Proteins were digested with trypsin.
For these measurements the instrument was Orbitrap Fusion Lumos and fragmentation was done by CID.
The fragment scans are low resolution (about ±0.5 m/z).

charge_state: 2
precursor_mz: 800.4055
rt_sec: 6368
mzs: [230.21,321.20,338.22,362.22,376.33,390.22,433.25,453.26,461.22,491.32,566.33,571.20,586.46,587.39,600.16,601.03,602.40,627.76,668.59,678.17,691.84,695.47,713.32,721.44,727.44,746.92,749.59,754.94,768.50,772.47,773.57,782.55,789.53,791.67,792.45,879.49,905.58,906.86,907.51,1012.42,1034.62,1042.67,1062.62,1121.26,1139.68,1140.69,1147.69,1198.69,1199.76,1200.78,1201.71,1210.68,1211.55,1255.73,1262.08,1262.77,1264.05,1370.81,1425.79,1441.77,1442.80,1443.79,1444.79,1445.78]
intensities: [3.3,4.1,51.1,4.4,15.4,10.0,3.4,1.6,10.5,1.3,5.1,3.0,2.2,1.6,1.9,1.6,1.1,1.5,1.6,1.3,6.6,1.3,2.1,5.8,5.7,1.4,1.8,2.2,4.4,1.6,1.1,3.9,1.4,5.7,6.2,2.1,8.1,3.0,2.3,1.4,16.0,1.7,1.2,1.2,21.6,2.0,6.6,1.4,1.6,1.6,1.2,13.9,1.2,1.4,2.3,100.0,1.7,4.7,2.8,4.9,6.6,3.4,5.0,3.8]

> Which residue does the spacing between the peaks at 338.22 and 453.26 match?
Gap 115.04: aspartate (D), residue mass 115.03.

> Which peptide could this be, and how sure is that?
[TMT6plex]-C[Carbamidomethyl]APYALELDYR - 0.99

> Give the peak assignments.
338.22 → y2
453.26 → y3
566.33 → y4
879.49 → y7
1139.68 → y9
1210.68 → y10
390.22 → b1
461.22 → b2
721.44 → b4
792.45 → b5
905.58 → b6
1034.62 → b7
1147.69 → b8
1262.77 → b9
1425.79 → b10
321.20 → y2-NH3
362.22 → a1
433.25 → a2
791.67 → prec-H2O(2+)
1140.69 → y9 13C
1211.55 → y10 13C

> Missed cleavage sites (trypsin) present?
There are none.

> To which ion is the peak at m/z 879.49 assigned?
For m/z 879.49, the assignment is y7: the last 7 residues (ALELDYR), charge 1+.